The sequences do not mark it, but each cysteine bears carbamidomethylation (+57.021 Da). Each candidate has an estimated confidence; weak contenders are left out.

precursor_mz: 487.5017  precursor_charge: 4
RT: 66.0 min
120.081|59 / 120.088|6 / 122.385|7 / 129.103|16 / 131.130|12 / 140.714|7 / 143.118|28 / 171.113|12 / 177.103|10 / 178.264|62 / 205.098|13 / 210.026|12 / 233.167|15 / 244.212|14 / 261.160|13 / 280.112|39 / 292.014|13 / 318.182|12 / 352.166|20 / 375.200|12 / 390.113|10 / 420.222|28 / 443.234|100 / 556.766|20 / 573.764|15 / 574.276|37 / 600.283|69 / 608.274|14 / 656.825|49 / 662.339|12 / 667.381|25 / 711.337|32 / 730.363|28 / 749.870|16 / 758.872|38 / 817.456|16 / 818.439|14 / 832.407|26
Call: LGIFGFLSTGDKHMPGNR
Assignment confidence: firm
Runners-up: none close
PTMs: none
Chemical formula: C87H135N25O24S
Calculated monoisotopic mass: 1945.9833 Da
Explained intensity: 70%
Cleavages seen: 11 of 17
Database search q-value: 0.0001
Annotation: Imm-F = 120.081, a2 = 143.118, b2 = 171.113, int FG-CO = 177.103, int FG = 205.098, int IF-CO = 233.167, int IF = 261.160, int GIF = 318.182, int FGF = 352.166, int GIFG = 375.200, y7^2+ = 420.222, y4 = 443.234, y10^2+ = 556.766, y5 = 574.276, y11^2+ = 600.283, y12^2+ = 656.825, y6 = 711.337, y13^2+ = 730.363, y14-H2O^2+ = 749.870, y14^2+ = 758.872, b8-H2O = 817.456, y15^2+ = 832.407

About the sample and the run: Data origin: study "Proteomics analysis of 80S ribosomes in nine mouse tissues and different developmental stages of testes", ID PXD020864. Species: Mus musculus. The digestion used trypsin. The instrument was Orbitrap Fusion Lumos, and the fragmentation method was HCD.